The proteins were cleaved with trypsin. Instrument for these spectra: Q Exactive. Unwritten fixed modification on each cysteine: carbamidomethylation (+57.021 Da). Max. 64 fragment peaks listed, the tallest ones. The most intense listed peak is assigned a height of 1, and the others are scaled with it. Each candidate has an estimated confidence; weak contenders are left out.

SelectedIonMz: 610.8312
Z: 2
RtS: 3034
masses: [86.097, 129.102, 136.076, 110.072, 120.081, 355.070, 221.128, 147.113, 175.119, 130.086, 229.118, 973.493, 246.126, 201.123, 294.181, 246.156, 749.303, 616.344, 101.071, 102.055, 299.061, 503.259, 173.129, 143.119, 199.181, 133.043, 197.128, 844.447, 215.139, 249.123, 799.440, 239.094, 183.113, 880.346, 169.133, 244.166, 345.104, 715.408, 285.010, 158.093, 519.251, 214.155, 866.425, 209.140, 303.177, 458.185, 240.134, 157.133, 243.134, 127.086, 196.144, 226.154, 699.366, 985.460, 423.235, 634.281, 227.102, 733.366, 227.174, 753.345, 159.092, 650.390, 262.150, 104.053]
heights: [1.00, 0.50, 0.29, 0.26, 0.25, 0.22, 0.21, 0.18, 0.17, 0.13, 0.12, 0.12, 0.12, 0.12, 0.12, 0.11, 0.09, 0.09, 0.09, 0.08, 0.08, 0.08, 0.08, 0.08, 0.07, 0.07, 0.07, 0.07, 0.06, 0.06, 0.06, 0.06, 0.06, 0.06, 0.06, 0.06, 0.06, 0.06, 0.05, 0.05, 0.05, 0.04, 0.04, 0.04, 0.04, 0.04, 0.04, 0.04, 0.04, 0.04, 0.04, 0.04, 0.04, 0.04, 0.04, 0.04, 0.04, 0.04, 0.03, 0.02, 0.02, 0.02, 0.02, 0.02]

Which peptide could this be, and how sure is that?
IDNDIKLDFK (almost certain, 99%)

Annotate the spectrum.
immonium L/I 86.097, immonium F 120.081, y1-H2O 129.102, y1-NH3 130.086, y1 147.113, a2 201.123, b2 229.118, y2 294.181, internal-DND 345.104, b4 458.185, y5 650.390, b6 699.366

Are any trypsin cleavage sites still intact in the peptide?
Total missed: 1 (after K6).

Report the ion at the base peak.
You are looking at immonium L/I at m/z 86.097, which corresponds to the immonium ion of leucine or isoleucine.

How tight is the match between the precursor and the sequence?
Against the calculated m/z of 610.8297, the error is +2.5 ppm.

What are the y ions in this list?
y1, y2 and y5.